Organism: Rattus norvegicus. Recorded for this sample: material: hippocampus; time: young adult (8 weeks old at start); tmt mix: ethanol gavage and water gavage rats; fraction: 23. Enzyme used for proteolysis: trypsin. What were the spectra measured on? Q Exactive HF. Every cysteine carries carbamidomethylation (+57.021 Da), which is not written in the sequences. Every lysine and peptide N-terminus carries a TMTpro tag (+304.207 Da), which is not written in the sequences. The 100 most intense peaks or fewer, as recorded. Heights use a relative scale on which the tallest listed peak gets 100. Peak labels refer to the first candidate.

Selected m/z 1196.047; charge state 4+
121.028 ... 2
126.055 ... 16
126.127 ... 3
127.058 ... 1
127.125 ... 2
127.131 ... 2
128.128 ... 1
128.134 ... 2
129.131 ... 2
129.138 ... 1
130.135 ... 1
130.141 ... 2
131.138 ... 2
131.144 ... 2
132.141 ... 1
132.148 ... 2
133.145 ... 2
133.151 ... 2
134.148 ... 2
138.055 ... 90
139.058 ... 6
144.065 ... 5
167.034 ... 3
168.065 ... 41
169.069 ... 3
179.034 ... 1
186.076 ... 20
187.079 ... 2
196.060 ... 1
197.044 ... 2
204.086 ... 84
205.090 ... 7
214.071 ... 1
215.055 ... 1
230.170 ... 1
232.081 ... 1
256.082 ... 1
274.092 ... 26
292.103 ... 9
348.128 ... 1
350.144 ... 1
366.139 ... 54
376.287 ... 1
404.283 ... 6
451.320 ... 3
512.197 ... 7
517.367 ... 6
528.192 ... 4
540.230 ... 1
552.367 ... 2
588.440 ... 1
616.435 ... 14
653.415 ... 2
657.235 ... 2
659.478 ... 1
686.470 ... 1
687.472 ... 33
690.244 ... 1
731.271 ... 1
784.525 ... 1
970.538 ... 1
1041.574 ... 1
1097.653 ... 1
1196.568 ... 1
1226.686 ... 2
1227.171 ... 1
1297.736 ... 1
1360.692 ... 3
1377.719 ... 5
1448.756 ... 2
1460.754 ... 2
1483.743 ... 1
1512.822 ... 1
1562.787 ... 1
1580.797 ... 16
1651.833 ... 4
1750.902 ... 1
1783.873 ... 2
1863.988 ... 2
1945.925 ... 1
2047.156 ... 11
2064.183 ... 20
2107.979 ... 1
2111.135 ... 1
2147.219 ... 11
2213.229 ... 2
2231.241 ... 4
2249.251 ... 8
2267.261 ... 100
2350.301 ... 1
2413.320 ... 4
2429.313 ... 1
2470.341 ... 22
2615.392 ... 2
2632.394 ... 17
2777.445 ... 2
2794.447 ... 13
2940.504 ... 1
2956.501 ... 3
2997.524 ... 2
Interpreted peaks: 451.320 y1 +K | 552.367 y2 +T | 653.415 y3 +T | 1377.719 y10 | 1448.756 y11 +A | 404.283 b1 +V | 517.367 b2 +L | 616.435 b3 +V | 687.472 b4 +A | 784.525 b5 +P | 1226.686 b9 | 1360.692 y10-NH3 | 659.478 a4 | 138.055 HexNAc fragment oxonium | 144.065 HexNAc fragment oxonium | 168.065 HexNAc-2H2O oxonium | 186.076 HexNAc-H2O oxonium | 204.086 HexNAc oxonium | 274.092 NeuAc-H2O oxonium | 292.103 NeuAc oxonium | 366.139 HexHexNAc oxonium | 512.197 HexHexNAcFuc oxonium | 528.192 Hex2HexNAc oxonium | 657.235 HexHexNAcNeuAc oxonium | 2064.183 Y0 | 2267.261 Y1 | 2413.320 Y1+Fuc | 2470.341 Y2 | 2632.394 Y3 | 2794.447 Y4 | 2956.501 Y5 | 540.230 internal-PPSEE | 126.127 tag reporter | 127.125 tag reporter | 127.131 tag reporter | 128.128 tag reporter | 128.134 tag reporter | 129.131 tag reporter | 129.138 tag reporter | 130.135 tag reporter | 130.141 tag reporter | 131.138 tag reporter | 131.144 tag reporter | 132.141 tag reporter | 132.148 tag reporter | 133.145 tag reporter | 133.151 tag reporter | 134.148 tag reporter | 139.058 HexNAc fragment oxonium isotope | 169.069 HexNAc-2H2O oxonium isotope | 187.079 HexNAc-H2O oxonium isotope | 205.090 HexNAc oxonium isotope
Likeliest peptide: VLVAPPSEEAN[Glycan:HexNAc5Hex6Fuc1NeuAc2]TTK at M+1
Reliability: 90%
Molecular formula: C183[13C]14H325N25[15N]4O104; Calculated monoisotopic mass: 4779.1385 Da; Bonds covered: 9 of 13; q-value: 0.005; Neutral mass: 4780.159 Da (M+1 peak); Order taken from the database: P6-E9, A10-N11